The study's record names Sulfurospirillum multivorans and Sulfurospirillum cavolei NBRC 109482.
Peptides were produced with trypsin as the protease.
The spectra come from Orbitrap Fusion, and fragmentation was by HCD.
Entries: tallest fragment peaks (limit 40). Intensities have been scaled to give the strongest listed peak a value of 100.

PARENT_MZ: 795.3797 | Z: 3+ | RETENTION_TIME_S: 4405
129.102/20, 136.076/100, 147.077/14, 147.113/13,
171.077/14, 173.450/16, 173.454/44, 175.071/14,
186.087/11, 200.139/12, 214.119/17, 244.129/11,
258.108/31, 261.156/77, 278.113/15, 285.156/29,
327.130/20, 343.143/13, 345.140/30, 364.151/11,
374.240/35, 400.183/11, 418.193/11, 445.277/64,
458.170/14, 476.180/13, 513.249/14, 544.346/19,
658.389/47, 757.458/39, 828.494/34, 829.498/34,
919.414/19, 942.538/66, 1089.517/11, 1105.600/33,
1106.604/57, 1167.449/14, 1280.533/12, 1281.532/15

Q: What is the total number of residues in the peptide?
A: Residue count: 23.

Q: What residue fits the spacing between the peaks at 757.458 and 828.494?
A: The spacing of 71.036 matches alanine (A), whose residue mass is 71.037.

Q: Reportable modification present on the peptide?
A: No reportable modification.

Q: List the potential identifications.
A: SSTSMSADGPMNLYNAVNVAINK
Certainty: secure, 98%

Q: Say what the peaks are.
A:
y1-H2O	129.102
Imm-Y	136.076
a2	147.077
y1	147.113
b2	175.071
int. NA	186.087
int. VN	214.119
y2-NH3	244.129
b3-H2O	258.108
y2	261.156
int. YN	278.113
int. NAV	285.156
int. PMN	343.143
b4-H2O	345.140
y3	374.240
y4	445.277
b5-H2O	476.180
y5	544.346
y6	658.389
y7	757.458
y8	828.494
y8 iso1	829.498
y9	942.538
y10	1105.600